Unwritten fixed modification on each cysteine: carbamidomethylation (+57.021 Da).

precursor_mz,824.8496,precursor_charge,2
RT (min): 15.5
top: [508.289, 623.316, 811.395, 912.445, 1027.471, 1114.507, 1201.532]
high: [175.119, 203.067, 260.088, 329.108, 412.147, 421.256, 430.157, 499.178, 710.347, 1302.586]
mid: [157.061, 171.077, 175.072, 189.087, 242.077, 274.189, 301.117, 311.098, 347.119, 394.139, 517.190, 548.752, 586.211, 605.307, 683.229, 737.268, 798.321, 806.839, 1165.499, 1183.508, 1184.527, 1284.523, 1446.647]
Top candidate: SDGSTSSDTTSN[+0.9840]SFVR (confident, 99%)
Modified residues: deamidation on N12
Monoisotopic mass: 1647.6860 Da
Intensity explained: 87%
Stretches of unproven order: S1-D2
Marked peaks:
* 508.289 = y4
* 1201.532 = y11
* 1114.507 = y10
* 1027.471 = y9
* 912.445 = y8
* 811.395 = y7
* 623.316 = y5
* 710.347 = y6
* 1302.586 = y12
* 260.088 = b3
* 203.067 = b2
* 329.108 = b4-H2O
* 430.157 = b5-H2O
* 175.119 = y1
* 421.256 = y3
* 347.119 = b4
* 171.077 = ST-H2O internal
* 517.190 = b6-H2O
* 175.072 = a2
* 242.077 = b3-H2O
* 1446.647 = y14
* 274.189 = y2
* 548.752 = y10-H2O++
* 605.307 = y5-H2O
* 189.087 = ST internal

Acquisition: The sample was sourced from Homo sapiens. The protease here was trypsin. Fragmented by HCD.